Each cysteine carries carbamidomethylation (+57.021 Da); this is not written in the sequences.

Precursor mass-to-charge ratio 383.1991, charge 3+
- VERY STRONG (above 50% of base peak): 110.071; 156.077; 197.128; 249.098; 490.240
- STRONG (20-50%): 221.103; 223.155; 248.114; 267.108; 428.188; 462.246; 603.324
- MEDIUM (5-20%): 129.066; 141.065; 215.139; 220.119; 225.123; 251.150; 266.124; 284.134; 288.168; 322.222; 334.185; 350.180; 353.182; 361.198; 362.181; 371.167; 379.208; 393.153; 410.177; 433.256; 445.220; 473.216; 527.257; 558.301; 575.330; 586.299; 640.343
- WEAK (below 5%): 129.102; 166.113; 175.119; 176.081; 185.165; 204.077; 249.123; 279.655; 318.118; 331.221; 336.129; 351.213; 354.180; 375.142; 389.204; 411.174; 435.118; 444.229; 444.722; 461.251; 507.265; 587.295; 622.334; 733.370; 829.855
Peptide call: ELQHIVGSQH - 0.99
Modified residues: none
Calculated mass: 1146.5782 Da
Bonds covered: 7 of 9
From protein: Tumor necrosis factor ligand superfamily member 11 (TNFSF11, O14788)
Location: 130-139
Precursor neutral mass: 1146.575 Da
Identified fragments:
110.07 imm H
156.08 y(1)
215.14 a(2)
223.16 internal HI-28
225.12 b(2)-18
251.15 internal HI
266.12 y(2)-18
267.11 y(2)-17
284.13 y(2)
353.18 b(3)-18
371.17 y(3)
379.21 internal LQH
389.20 y(7)(2+)
410.18 y(4)-18
428.19 y(4)
444.23 y(8)-18(2+)
444.72 y(8)-17(2+)
490.24 b(4)-18
527.26 y(5)
603.32 b(5)-18
622.33 y(6)-18
640.34 y(6)

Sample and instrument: Origin (species): Homo sapiens. Precursors were fragmented using HCD.